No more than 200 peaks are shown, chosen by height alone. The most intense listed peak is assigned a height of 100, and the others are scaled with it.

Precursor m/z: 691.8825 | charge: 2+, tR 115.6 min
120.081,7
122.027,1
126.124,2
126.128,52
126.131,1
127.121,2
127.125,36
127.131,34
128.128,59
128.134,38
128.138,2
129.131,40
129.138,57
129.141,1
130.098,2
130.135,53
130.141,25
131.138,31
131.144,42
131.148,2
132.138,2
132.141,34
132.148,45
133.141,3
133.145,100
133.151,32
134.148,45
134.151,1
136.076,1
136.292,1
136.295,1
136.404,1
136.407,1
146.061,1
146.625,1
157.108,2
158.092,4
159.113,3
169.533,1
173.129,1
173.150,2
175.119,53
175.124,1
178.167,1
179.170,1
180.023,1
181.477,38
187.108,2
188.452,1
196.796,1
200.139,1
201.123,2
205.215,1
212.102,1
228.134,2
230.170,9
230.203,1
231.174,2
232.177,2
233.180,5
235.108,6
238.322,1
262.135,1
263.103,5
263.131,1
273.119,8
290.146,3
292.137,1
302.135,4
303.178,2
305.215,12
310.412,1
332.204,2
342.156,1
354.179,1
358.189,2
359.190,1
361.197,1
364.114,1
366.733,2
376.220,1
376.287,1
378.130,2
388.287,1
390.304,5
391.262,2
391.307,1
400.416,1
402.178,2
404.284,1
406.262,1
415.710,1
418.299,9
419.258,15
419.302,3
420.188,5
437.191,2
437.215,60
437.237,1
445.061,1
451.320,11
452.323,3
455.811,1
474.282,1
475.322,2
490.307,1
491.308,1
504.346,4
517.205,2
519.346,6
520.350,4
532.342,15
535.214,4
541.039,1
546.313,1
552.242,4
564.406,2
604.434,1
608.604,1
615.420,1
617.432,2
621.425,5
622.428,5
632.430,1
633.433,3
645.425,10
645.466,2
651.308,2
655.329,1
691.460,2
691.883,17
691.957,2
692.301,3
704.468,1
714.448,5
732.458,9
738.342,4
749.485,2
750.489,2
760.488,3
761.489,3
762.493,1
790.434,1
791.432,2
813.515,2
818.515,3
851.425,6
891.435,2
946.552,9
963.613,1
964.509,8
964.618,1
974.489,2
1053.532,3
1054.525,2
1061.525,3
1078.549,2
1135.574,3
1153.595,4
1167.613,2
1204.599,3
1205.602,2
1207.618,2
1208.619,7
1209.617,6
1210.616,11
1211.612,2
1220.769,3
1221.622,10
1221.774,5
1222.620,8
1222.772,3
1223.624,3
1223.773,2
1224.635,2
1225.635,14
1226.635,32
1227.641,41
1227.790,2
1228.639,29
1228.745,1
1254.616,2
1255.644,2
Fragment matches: immonium F 120.081; reporter ion 126.124; reporter ion 126.128; reporter ion 126.131; reporter ion 127.121; reporter ion 127.125; reporter ion 127.131; reporter ion 128.128; reporter ion 128.134; reporter ion 128.138; reporter ion 129.131; reporter ion 129.138; reporter ion 129.141; reporter ion 130.135; reporter ion 130.141; reporter ion 131.138; reporter ion 131.144; reporter ion 131.148; reporter ion 132.138; reporter ion 132.141; reporter ion 132.148; reporter ion 133.141; reporter ion 133.145; reporter ion 133.151; reporter ion 134.148; reporter ion 134.151; y1-18 157.108; y1-17 158.092; int SV-28 159.113; int LS-28 173.129; y1 175.119; int SV 187.108; int LS 201.123; int DF-28 235.108; int DF 263.103; y2-17 273.119; y2 290.146; int SVD 302.135; whole tag 305.215; int DFD 378.130; a1 391.262; b1 419.258; y3-17 420.188; y3 437.215; a2 504.346; b2 532.342; y4-17 535.214; y4 552.242; a3 617.432; b3 645.425; y5 651.308; prec^2 691.883; b4-18 714.448; b4 732.458; y6 738.342; b5-18 813.515; y7 851.425; b6 946.552; y8 964.509
Candidate: [+304.2071]-NLLSVDFDR (confidence 99%)
Calculated mass: 1381.7526 Da | Matched intensity: 70% | Bonds covered: 8 of 8 | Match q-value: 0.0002 | Neutral mass: 1381.750 Da | Order not shown by the fragments: none
Likely co-fragmented peptide: [+304.2071]-LTIQGLK[+304.2071], charge 2, m/z 690.96; its peaks: y1 451.320; b2 519.346; y2 564.406; y3 621.425; b3 632.430; y4 749.485; b4 760.488; y6 963.613

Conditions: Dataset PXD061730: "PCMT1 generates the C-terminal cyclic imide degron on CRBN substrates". Species listed for the study: Homo sapiens and Mus musculus. Sample details: run type: fraction series; material: hippocampus; tmt channels: wild type and Crbn knockout mice (4 each); fraction: 10. The protease here was trypsin. Instrument: Orbitrap Eclipse, HCD.